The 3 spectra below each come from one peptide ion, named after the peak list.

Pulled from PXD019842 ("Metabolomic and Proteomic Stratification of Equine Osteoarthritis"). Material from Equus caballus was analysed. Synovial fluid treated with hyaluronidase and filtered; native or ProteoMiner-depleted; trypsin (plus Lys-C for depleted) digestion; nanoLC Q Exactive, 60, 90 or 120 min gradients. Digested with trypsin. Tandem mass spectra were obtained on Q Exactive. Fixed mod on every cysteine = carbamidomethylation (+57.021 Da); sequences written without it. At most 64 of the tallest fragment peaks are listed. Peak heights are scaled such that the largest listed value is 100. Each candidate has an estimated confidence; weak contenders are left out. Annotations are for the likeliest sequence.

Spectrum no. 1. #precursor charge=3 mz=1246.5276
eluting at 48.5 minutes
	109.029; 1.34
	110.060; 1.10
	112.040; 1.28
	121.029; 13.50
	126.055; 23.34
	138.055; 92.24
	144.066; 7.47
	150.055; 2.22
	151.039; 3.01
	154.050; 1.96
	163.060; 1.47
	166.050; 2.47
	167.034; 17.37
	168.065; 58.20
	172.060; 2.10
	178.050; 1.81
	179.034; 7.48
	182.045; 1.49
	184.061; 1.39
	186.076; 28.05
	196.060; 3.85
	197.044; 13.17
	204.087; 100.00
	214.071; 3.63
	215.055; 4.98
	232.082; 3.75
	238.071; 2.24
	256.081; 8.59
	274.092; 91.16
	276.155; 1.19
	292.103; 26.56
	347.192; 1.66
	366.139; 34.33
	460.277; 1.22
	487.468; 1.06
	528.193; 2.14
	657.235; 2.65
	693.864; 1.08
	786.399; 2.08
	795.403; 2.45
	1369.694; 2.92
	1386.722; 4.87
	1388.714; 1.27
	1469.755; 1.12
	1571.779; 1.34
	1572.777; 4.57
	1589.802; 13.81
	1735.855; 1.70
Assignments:
276.155  y2
347.192  y3
460.277  y4
138.055  ox HexNAc fragment
144.066  ox HexNAc fragment
168.065  ox HexNAc-2H2O
186.076  ox HexNAc-H2O
204.087  ox HexNAc
274.092  ox NeuAc-H2O
292.103  ox NeuAc
366.139  ox HexHexNAc
528.193  ox Hex2HexNAc
657.235  ox HexHexNAcNeuAc
693.864  Y0^2
795.403  Y1^2
1386.722  Y0
1589.802  Y1
1735.855  Y1+Fuc
Best match: QELN[+2350.8304]NSLQLAEK
Confidence: 0.90
Chemical formula: C148H245N23O87; Precursor mass error: +4.2 ppm; Matched intensity: 77%; Species: Equus caballus

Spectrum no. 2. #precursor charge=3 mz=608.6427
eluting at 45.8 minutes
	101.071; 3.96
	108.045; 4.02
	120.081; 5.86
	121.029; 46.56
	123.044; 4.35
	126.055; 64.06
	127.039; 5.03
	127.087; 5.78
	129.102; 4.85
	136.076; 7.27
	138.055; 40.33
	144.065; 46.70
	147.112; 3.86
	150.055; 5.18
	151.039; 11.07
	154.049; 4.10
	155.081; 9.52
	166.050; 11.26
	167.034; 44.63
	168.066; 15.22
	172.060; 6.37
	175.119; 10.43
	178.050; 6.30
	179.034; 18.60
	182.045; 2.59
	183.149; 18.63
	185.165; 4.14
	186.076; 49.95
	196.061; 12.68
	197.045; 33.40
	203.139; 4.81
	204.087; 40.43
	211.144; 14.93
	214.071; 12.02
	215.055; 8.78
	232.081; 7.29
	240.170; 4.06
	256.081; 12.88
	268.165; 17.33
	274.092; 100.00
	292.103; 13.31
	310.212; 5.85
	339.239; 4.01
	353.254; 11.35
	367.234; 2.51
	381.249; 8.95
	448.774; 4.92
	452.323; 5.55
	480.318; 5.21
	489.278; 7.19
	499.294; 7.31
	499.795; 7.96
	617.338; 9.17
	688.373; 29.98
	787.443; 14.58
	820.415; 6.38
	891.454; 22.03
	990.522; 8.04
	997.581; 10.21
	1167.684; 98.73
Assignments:
175.119  y1
489.278  y5
617.338  y6
688.373  y7
787.443  y8
997.581  y10
499.294  y10^2
268.165  b3
381.249  b4
480.318  b5
240.170  a3
353.254  a4
452.323  a5
138.055  ox HexNAc fragment
144.065  ox HexNAc fragment
168.066  ox HexNAc-2H2O
186.076  ox HexNAc-H2O
204.087  ox HexNAc
274.092  ox NeuAc-H2O
292.103  ox NeuAc
1167.684  Y0
127.087  int. GP-28
155.081  int. GP
183.149  int. PL-28
211.144  int. PL
310.212  int. PLV
367.234  int. GPLV
101.071  imm Q
499.795  y10^2+i
Best match: LGPLVAQAAT[+656.2276]AR
Confidence: 0.90
Chemical formula: C76H130N18O33; Precursor mass error: +0.8 ppm; Matched intensity: 61%; Species: Equus caballus

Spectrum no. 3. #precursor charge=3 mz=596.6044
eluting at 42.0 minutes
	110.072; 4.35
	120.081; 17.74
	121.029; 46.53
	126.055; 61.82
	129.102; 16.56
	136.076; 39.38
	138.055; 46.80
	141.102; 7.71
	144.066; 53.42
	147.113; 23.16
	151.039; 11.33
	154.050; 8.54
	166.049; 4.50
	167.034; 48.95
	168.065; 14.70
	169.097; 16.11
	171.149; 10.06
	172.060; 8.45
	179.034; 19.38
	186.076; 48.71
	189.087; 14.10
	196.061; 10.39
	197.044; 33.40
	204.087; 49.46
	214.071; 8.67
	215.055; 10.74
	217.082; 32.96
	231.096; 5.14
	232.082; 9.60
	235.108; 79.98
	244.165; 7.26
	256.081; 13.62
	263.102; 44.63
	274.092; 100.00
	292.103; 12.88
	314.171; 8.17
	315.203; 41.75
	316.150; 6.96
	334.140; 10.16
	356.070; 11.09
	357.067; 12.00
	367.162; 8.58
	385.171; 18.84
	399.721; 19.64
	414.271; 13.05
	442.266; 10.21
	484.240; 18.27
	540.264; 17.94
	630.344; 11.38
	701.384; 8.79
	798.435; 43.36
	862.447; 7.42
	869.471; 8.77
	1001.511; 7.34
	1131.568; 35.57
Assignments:
147.113  y1
315.203  y3
414.271  y4
630.344  y6
701.384  y7
798.435  y8
399.721  y8^2
869.471  y9
263.102  b2
334.140  b3
129.102  y1-18
235.108  a2
138.055  ox HexNAc fragment
144.066  ox HexNAc fragment
168.065  ox HexNAc-2H2O
186.076  ox HexNAc-H2O
204.087  ox HexNAc
274.092  ox NeuAc-H2O
292.103  ox NeuAc
1131.568  Y0
141.102  int. AP-28
169.097  int. AP
189.087  int. SE-28
217.082  int. SE
316.150  int. SEV
385.171  int. PASE
484.240  int. PASEV
120.081  imm F
Best match: DFAPAS[+656.2276]EVPAK
Confidence: 0.90
Chemical formula: C76H118N14O35; Precursor mass error: +1.7 ppm; Matched intensity: 65%